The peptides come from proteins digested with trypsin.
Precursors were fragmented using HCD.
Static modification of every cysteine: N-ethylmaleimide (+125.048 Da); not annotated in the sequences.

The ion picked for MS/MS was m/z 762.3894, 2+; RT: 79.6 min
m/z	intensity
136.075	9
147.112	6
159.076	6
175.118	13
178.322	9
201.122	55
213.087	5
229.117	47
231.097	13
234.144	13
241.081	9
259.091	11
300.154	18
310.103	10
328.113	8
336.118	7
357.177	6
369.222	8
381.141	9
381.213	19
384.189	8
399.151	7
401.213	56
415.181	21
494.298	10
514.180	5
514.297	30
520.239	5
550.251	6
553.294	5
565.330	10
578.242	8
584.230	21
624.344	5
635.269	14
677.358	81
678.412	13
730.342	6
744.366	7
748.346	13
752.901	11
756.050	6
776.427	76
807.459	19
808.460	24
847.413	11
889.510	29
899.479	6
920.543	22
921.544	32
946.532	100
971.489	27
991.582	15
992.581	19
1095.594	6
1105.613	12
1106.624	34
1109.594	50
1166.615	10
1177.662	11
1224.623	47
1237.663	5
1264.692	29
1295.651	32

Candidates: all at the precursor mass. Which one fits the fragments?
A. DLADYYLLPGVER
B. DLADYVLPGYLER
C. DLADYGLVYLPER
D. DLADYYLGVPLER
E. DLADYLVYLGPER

Option: C; peptide: DLADYGLVYLPER.

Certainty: 0.99
Fragment ions:
| m/z | ion |
|---|---|
| 136.075 | immonium Y |
| 175.118 | y1 |
| 201.122 | a2 |
| 229.117 | b2 |
| 300.154 | b3 |
| 336.118 | DYG internal |
| 384.189 | y3-NH3 |
| 401.213 | y3 |
| 415.181 | b4 |
| 514.297 | y4 |
| 550.251 | a5 |
| 578.242 | b5 |
| 635.269 | b6 |
| 677.358 | y5 |
| 730.342 | b7-H2O |
| 748.346 | b7 |
| 776.427 | y6 |
| 847.413 | b8 |
| 889.510 | y7 |
| 946.532 | y8 |
| 1109.594 | y9 |
| 1224.623 | y10 |
| 1295.651 | y11 |
Probably mixed in: EESANALELAIFSK, 2+, precursor 761.39. Ions: y1 147.112, y2 234.144, b2 259.091, y3 381.213, y4 494.298, y5 565.330, y6 678.412, y7 807.459, y8 920.543, y9 991.582, y10 1105.613